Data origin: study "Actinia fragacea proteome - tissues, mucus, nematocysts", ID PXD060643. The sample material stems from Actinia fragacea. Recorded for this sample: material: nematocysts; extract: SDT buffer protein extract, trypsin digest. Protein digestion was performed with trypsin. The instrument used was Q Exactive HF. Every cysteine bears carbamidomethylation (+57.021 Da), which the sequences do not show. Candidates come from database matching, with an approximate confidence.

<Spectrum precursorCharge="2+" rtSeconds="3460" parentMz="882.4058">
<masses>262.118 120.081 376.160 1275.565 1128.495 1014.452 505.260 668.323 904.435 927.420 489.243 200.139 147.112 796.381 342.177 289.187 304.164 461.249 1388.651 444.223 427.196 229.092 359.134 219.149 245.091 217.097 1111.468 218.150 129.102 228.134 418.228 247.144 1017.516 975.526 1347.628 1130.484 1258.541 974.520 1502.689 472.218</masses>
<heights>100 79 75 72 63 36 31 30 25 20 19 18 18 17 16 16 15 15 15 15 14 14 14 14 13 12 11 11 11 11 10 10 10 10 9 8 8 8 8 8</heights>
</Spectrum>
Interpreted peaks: no assignments
Possible peptides: no peptide assigned